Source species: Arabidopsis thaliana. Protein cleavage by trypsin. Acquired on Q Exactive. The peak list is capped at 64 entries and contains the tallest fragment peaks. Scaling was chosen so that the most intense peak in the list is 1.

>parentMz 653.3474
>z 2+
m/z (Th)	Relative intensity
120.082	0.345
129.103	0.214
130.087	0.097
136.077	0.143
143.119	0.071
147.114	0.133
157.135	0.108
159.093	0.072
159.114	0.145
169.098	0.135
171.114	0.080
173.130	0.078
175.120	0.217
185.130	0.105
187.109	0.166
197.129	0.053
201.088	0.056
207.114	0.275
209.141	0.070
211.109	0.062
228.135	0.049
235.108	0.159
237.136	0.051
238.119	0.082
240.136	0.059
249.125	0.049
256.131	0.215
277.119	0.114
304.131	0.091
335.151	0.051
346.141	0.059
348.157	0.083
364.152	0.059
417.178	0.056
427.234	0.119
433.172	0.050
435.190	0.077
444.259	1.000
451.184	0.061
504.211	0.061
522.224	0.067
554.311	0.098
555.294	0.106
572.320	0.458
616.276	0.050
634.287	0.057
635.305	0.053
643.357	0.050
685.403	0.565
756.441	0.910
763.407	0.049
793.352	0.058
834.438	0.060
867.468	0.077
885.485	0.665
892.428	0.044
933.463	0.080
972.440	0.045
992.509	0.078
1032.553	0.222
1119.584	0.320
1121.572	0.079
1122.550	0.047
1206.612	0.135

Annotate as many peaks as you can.
444.259 y4, 756.441 y7, 885.485 y8, 685.403 y6, 572.320 y5, 120.082 imm F, 1119.584 y10, 207.114 int SF-CO, 1032.553 y9, 175.120 y1, 256.131 b3-H2O, 187.109 b2, 235.108 int SF, 159.114 a2, 169.098 b2-H2O, 1206.612 y11, 427.234 y4-NH3, 277.119 int FE, 157.135 int AL-CO, 555.294 y5-NH3, 185.130 int AL, 554.311 y5-H2O, 348.157 int FEA, 867.468 y8-H2O, 435.190 int SFEA, 451.184 int SSFE, 364.152 int SFE, 346.141 int SFE-H2O, 201.088 int EA, 249.125 int FE-CO

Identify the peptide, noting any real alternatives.
VSSFEALQPATR
Probability: 99%
Other contenders: nothing close

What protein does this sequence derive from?
Uncharacterized protein (AN1_LOCUS6532, A0A654EU67), residues 216 to 227; number of other genes with the same peptide: 3.

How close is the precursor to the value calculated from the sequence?
Using the theoretical m/z of 653.3435, one obtains an error of +6.0 ppm.

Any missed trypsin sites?
Missed cleavages: none.